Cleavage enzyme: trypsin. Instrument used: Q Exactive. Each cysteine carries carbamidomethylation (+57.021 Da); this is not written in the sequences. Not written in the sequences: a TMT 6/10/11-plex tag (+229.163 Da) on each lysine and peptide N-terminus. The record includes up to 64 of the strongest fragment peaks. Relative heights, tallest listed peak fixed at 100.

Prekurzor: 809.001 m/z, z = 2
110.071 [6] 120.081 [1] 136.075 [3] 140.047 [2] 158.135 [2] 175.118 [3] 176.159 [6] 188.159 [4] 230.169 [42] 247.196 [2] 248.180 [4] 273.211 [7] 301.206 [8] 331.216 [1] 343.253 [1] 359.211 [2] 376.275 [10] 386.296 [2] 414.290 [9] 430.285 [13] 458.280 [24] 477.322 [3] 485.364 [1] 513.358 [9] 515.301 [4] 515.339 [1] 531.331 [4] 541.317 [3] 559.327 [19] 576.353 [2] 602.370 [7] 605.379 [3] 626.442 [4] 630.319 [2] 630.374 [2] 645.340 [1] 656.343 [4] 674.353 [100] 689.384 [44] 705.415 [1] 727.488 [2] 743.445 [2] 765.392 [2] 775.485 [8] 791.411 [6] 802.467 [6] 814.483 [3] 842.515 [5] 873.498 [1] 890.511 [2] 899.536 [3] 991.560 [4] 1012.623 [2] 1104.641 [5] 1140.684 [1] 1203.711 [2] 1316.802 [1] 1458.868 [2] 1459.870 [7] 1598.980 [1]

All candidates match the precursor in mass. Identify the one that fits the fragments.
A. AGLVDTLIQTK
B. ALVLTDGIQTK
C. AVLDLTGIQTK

Candidate B: ALVLTDGIQTK. How many b and y ions match? 8 for A, 18 for B and 12 for C.

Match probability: 0.99
Assigned peaks: 376.275 y1+; 477.322 y2+; 605.379 y3+; 775.485 y5+; 890.511 y6+; 991.560 y7+; 1104.641 y8+; 1203.711 y9+; 1316.802 y10+; 301.206 b1+; 414.290 b2+; 513.358 b3+; 626.442 b4+; 727.488 b5+; 842.515 b6+; 899.536 b7+; 1012.623 b8+; 1140.684 b9+; 273.211 a1+; 386.296 a2+; 485.364 a3+; 230.169 cleaved tag